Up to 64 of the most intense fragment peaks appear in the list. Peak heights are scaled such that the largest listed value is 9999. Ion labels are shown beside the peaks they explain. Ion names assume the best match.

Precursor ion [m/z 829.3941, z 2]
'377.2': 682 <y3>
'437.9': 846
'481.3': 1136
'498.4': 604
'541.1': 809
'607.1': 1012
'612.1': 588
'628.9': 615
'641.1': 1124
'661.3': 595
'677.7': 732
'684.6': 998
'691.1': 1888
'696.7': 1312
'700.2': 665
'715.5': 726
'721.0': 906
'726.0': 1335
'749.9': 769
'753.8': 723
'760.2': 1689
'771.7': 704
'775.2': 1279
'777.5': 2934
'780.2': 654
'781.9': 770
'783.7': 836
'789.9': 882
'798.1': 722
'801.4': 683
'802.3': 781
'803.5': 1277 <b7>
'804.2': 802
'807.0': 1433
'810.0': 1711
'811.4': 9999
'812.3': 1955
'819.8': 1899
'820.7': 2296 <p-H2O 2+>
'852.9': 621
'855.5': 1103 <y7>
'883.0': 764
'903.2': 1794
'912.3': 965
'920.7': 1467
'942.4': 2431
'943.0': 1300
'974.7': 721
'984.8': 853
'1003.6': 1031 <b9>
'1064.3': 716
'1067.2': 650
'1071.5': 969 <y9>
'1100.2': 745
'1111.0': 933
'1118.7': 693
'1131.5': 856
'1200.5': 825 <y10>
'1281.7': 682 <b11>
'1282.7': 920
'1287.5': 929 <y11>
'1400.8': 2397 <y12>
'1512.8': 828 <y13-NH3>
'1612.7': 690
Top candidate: KELSETDSIYDTEK 90%
Modified residues: none
Calculated mass: 1656.7730 Da
Error: +0.4 ppm
Bonds covered: 7 of 13
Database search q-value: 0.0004
Species: Ceratopteris richardii
Neutral mass: 1656.774 Da

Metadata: Taxonomy: Ceratopteris richardii. Protease: trypsin. MS/MS acquired on Orbitrap Fusion. Fragment masses are of low resolution, good to about 0.5 m/z.